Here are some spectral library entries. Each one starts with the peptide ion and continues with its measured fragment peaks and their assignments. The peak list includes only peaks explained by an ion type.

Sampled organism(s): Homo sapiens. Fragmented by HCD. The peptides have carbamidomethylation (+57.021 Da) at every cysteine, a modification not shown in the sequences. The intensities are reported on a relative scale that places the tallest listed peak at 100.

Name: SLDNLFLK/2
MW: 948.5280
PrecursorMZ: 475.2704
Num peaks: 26
120.081 5 imm. F
129.102 4 y1-H2O
130.086 4 y1-NH3
147.113 8 y1
173.128 100 a2
201.123 15 b2
228.134 1 int. NL
229.118 1 int. LD
230.076 8 int. DN
233.164 4 int. LF-CO
242.185 1 y2-H2O
260.196 9 y2
261.159 3 int. LF
316.147 2 b3
343.160 18 int. LDN
375.202 3 int. NLF
407.264 10 y3
431.753 1 y7++
490.229 9 int. DNLF
520.347 4 y4
526.253 2 b5-NH3
634.391 11 y5
731.407 2 y6-H2O
732.391 4 y6-NH3
749.416 67 y6
862.501 2 y7
How sure: 99%

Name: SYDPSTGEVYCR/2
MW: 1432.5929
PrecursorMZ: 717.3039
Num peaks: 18
136.076 19 imm. Y
157.097 9 int. PS-CO
167.080 6 int. PS-H2O
175.119 23 y1
185.092 27 int. PS
223.107 100 a2
251.101 28 b2
279.098 7 int. YD
366.131 18 b3
498.213 8 y3
534.743 23 y9++
597.281 21 y4
726.319 5 y5
783.345 36 y6
884.392 39 y7
971.419 49 y8
1068.474 94 y9
1183.508 18 y10
How sure: 99%

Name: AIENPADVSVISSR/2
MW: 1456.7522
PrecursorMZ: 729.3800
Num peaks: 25
157.134 73 a2
175.119 5 y1
185.128 62 b2
216.098 4 int. EN-CO
226.082 15 int. EN-H2O
244.093 15 int. EN
284.124 10 int. PAD
314.170 8 b3
349.181 16 y3
383.193 6 int. PADV
428.214 5 b4
462.268 15 y4
515.778 26 y10++
561.330 5 y5
631.352 12 y6-NH3
648.370 36 y6
711.325 11 b7
747.435 28 y7
810.392 3 b8
862.464 27 y8
933.506 18 y9
1030.553 100 y10
1144.593 19 y11
1255.638 5 y12-H2O
1273.652 22 y12
How sure: 90%

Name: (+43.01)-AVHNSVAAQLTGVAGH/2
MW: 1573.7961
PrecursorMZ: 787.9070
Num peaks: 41
156.077 93 y1
195.088 6 y2-H2O
213.098 72 y2
237.135 8 int. VH
252.109 24 int. HN
284.135 74 y3
323.182 16 a3
351.177 66 b3
383.204 18 y4
440.225 33 y5
465.221 28 b4
534.243 9 b5-H2O
541.272 49 y6
552.250 31 b5
559.289 5 b11-H2O++
633.310 23 b6-H2O
634.297 14 b6-NH3
651.317 25 b6
654.359 30 y7
672.835 16 y14-NH3++
681.347 100 y14++
722.358 43 b7
730.881 20 y15++
765.394 16 y8-NH3
778.898 15 precursor-H2O++
779.397 42 precursor-NH3++
782.419 6 y8
793.392 22 b8
853.448 39 y9
921.447 29 b9
924.488 65 y10
1023.555 26 y11
1034.533 20 b10
1110.587 41 y12
1174.597 6 b12-H2O
1192.598 7 b12
1206.614 9 y13-H2O
1224.635 57 y13
1291.665 18 b13
1362.706 20 b14
1419.740 14 b15
How sure: 99%

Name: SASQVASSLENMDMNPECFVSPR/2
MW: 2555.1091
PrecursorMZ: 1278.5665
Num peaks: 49
101.072 6 imm. Q
131.082 9 a2
159.077 19 b2
175.119 18 y1
198.088 5 int. SQ-H2O
216.098 25 int. SQ
228.098 6 b3-H2O
228.135 6 int. QV
246.109 7 b3
272.172 41 y2
287.135 5 int. ASQ
297.156 4 int. SQV-H2O
315.167 11 int. SQV
356.157 24 b4-H2O
359.205 71 y3
374.168 21 b4
386.204 10 int. ASQV
445.241 11 a5
455.226 17 b5-H2O
456.206 9 b5-NH3
458.273 15 y4
473.237 25 b5
526.265 11 b6-H2O
527.251 4 b6-NH3
544.275 12 b6
605.341 24 y5
613.297 6 b7-H2O
631.307 6 b7
700.329 5 b8-H2O
718.336 4 b8
765.374 22 y6
813.407 5 b9-H2O
831.423 4 b9
894.414 5 y7
960.464 5 b10
991.469 100 y8
1088.484 4 y9-NH3
1105.513 33 y9
1205.551 4 b12
1236.553 26 y10
1351.582 32 y11
1482.620 15 y12
1596.664 25 y13
1707.698 5 y14-H2O
1725.708 25 y14
1838.791 11 y15
1925.828 15 y16
2012.858 16 y17
2083.903 14 y18
How sure: 99%